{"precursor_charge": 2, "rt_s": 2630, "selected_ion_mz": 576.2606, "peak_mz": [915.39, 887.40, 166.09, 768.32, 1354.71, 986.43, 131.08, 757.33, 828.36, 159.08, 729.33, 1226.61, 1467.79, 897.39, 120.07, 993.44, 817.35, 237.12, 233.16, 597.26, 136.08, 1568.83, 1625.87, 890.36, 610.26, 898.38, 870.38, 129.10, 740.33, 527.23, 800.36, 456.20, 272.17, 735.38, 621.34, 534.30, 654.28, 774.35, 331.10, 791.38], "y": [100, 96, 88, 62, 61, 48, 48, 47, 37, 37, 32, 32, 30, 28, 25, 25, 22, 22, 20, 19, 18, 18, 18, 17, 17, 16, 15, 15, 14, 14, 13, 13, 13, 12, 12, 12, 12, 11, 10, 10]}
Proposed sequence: SASDVHGNFAF (prob. 0.99)
PTMs: none | Chemical formula: C51H70N14O17 | Monoisotopic mass: 1150.5043 Da | Mass error: +2.0 ppm | From protein: Sorting nexin-17 (SNX17, Q15036) | Position in protein: 452-462 | Species: Homo sapiens | Order not fixed by the main ion series: S1-A2, S3-D4, V5-H6
Labelled peaks: a2 131.08, b2 159.08, y1 166.09, y2 237.12, internal-HGNF 456.20, b6 597.26, b7 654.28, a8 740.33, b8 768.32, y7-NH3 774.35, y7 791.38, a9 887.40, b9-H2O 897.39, b9 915.39, b10 986.43, y9 993.44

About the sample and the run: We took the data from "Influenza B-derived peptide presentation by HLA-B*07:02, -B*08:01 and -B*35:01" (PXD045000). Sample organism: Homo sapiens. Sample details: strain: C1R.B*35:01; material: B-lymphoblastoid cells; genotype: transfected with HLA-B*35:01; treatment: uninfected; extract: HLA class I peptides immunopurified with W6/32 antibody; fraction: pool 9. No protease was added before measurement. Mass spectrometer: Q Exactive.